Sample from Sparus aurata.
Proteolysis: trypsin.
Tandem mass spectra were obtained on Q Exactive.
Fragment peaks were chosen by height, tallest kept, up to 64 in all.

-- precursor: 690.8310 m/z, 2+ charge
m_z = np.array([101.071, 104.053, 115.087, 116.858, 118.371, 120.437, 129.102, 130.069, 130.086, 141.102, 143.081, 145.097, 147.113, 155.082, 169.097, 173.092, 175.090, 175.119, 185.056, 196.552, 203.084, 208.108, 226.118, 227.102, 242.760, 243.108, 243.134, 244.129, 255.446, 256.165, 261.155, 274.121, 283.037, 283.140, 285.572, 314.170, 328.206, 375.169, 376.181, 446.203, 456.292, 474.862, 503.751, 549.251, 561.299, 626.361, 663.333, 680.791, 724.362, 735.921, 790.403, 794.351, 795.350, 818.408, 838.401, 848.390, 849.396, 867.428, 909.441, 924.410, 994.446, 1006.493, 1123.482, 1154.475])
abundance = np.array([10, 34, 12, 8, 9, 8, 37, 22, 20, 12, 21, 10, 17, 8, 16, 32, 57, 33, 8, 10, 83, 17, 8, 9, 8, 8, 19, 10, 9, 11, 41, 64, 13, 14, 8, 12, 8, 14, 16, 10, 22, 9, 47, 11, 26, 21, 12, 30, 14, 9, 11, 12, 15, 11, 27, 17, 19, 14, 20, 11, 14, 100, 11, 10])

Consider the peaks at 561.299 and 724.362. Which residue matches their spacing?
The spacing of 163.063 matches tyrosine (Y), whose residue mass is 163.063.

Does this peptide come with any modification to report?
Modifications to report: none.

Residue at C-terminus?
Lysine (K)

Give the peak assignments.
147.113: y1
561.299: y6
724.362: y7
838.401: y8
909.441: y9
1006.493: y10
503.751: y10++
203.084: b2
274.121: b3
375.169: b4
129.102: y1-H2O
130.086: y1-NH3
175.090: a2
115.087: int AA-CO
141.102: int PA-CO
143.081: int AA
145.097: int AT-CO
155.082: int AT-H2O
169.097: int PA
173.092: int AT
226.118: int AAT-H2O
244.129: int AAT
283.140: int PAN
446.203: int PANY
104.053: immonium M

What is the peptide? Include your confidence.
MAATPANYGNSGVK 0.99